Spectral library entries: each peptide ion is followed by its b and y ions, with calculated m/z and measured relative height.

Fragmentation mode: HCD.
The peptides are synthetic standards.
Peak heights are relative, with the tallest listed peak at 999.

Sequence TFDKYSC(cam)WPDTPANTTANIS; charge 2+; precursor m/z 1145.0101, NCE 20
219.134 [16] y2
333.177 [37] y3
364.150 [17] b3
404.214 [32] y4
492.245 [41] b4
505.262 [36] y5
606.309 [38] y6
655.309 [64] b5
720.352 [32] y7
742.341 [74] b6
791.389 [7] y8
842.359 [5] b14^2
888.442 [458] y9
892.883 [15] b15^2
902.371 [175] b7
963.439 [16] y17^2
978.925 [89] b17^2
989.490 [80] y10
1020.952 [27] y18^2
1035.947 [304] b18^2
1088.451 [999] b8
1092.489 [935] b19^2
1094.486 [8] y19^2
1104.517 [19] y11
1185.503 [44] b9
1201.570 [744] y12
1300.530 [86] b10
1387.649 [107] y13
1401.578 [356] b11
1547.679 [32] y14
1569.668 [46] b13
1634.712 [26] y15
1683.711 [40] b14
1784.758 [31] b15
1797.775 [11] y16
1885.806 [25] b16
1956.843 [29] b17

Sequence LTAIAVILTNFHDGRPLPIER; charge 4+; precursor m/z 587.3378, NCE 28
175.119 [99] y1
215.139 [633] b2
286.176 [258] b3
469.283 [300] y8^2
555.634 [196] y14^3
593.328 [533] y15^3
595.325 [224] y10^2
626.351 [446] y16^3
650.030 [820] y17^3
668.860 [203] y11^2
687.725 [249] y18^3
711.404 [858] y19^3
725.881 [354] y12^2
745.087 [142] y20^3
776.405 [789] y13^2
832.947 [748] y14^2
889.489 [999] y15^2
939.023 [200] y16^2
974.542 [348] y17^2

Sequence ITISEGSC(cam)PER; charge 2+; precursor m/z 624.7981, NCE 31
175.119 [63] y1
215.139 [308] b2
304.162 [7] y2
401.214 [147] y3
415.255 [22] b4
417.674 [8] y7^2
461.190 [16] y8^2
517.732 [33] y9^2
561.245 [39] y4
648.277 [64] y5
705.298 [399] y6
834.341 [283] y7
921.373 [999] y8
1034.457 [571] y9
1135.505 [223] y10

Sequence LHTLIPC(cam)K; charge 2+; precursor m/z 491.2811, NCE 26
147.113 [82] y1
251.150 [999] b2
307.143 [62] y2
338.213 [3] b6^2
352.198 [155] b3
404.196 [984] y3
418.228 [3] b7^2
434.739 [533] y7^2
465.282 [98] b4
517.280 [114] y4
578.366 [172] b5
630.364 [136] y5
731.412 [791] y6
835.449 [23] b7
868.471 [15] y7

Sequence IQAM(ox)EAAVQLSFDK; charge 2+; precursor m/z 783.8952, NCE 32
147.113 [242] y1
242.150 [999] b2
262.140 [163] y2
313.187 [316] b3
409.208 [172] y3
496.240 [676] y4
589.265 [159] b5
609.324 [403] y5
737.383 [491] y6
836.451 [599] y7
907.488 [642] y8
978.525 [733] y9
1071.550 [134] b10
1107.568 [720] y10
1325.641 [608] y12

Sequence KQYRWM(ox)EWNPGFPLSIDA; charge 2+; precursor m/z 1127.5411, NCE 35
205.082 [280] y2
405.198 [92] y4
576.325 [144] b4
615.335 [999] y6
669.806 [269] b9^2
718.332 [77] b10^2
746.843 [265] b11^2
762.403 [144] y7
762.405 [144] b5
820.377 [334] b12^2
868.904 [64] b13^2
909.440 [40] b6
916.477 [315] y9
1038.483 [136] b7
1063.494 [37] y17^2
1224.562 [85] b8
1338.605 [282] b9

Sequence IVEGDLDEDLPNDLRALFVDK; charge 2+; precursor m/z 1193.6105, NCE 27
213.160 [184] b2
262.140 [403] y2
361.208 [121] y3
508.277 [313] y4
514.251 [207] b5
627.335 [105] b6
692.398 [128] y6
700.898 [122] y12^2
742.362 [311] b7
822.933 [109] y14^2
848.499 [129] y7
871.404 [110] b8
880.447 [133] y15^2
936.989 [554] y16^2
939.976 [138] b17^2
961.583 [899] y8
986.431 [849] b9
994.502 [114] y17^2
1023.013 [641] y18^2
1063.044 [97] b19^2
1087.534 [848] y19^2
1099.515 [419] b10
1120.558 [193] b20^2
1137.068 [143] y20^2
1287.706 [999] y11
1400.790 [791] y12
1425.638 [206] b13
1515.817 [168] y13
1644.859 [163] y14
1759.886 [164] y15
1878.944 [140] b17

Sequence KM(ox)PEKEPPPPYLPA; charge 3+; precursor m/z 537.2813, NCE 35
187.108 [999] y2
276.138 [101] b2
300.192 [19] y3
463.255 [3] y4
477.242 [50] b8^2
525.768 [78] b9^2
560.308 [16] y5
574.294 [60] b10^2
655.826 [94] b11^2
712.368 [46] b12^2
856.423 [8] b7
953.476 [6] b8
1050.529 [4] b9
1310.645 [7] b11

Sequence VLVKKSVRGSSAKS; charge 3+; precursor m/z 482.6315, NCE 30
106.050 [133] y1
213.160 [491] b2
234.145 [81] y2
312.228 [47] b3
439.738 [61] y9^2
503.786 [226] y10^2
567.833 [504] y11^2
568.418 [52] b5
571.356 [111] b11^2
606.875 [999] b12^2
617.367 [828] y12^2
670.922 [179] b13^2
673.909 [149] y13^2
878.469 [93] y9
1006.564 [75] y10